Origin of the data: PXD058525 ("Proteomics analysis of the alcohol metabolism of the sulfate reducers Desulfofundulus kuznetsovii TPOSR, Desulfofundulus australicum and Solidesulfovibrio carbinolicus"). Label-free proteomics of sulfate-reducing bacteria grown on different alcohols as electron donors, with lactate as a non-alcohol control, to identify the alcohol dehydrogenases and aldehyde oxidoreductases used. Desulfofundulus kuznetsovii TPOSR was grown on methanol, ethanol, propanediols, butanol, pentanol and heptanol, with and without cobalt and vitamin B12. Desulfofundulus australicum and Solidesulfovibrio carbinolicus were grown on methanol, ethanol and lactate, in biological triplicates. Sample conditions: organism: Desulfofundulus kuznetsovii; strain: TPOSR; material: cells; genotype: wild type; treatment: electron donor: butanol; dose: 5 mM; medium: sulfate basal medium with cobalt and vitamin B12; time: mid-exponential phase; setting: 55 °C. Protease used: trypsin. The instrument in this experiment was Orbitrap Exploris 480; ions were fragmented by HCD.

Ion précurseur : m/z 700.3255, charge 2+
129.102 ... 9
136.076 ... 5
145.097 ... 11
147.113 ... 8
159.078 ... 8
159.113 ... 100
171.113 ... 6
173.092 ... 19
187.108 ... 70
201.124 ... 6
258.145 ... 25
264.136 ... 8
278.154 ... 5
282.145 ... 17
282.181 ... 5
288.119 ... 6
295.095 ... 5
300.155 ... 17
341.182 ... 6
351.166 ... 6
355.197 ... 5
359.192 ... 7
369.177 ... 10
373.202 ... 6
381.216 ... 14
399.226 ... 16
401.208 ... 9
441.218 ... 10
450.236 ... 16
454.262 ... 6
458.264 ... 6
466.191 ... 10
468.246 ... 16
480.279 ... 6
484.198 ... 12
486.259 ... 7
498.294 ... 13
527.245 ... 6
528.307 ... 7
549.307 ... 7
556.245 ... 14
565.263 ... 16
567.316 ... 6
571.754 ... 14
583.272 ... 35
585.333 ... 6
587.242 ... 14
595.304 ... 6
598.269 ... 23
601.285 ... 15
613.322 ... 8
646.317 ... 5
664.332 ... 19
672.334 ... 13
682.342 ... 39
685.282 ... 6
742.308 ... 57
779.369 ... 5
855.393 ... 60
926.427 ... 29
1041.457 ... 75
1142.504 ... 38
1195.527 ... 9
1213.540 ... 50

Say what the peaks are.
y1 147.113 | y2 278.154 | y3 441.218 | y4 556.245 | y5 685.282 | y6 742.308 | y7 855.393 | y8 926.427 | y9 1041.457 | y10 1142.504 | y10 2+ 571.754 | y11 1213.540 | b2 187.108 | b3 258.145 | b4 359.192 | y1-H2O 129.102 | y11-H2O 1195.527 | y11-H2O 2+ 598.269 | b4-H2O 341.182 | b6-H2O 527.245 | a2 159.113 | int(AT-CO) 145.097 | int(VA) 171.113 | int(AT) 173.092 | int(ATN[Deamidated]) 288.119 | int(N[Deamidated]AL) 300.155 | Imm-Y 136.076

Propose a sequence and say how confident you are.
SVATN[Deamidated]ALGEDYMK 0.99

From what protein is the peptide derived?
Adenylylsulfate reductase subunit A (SAMN02745218_02689, A0A1M5D0T3, Desulfofundulus australicus), residues 267 to 279 (other genes whose proteins hold it: 1).

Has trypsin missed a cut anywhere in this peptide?
None were missed.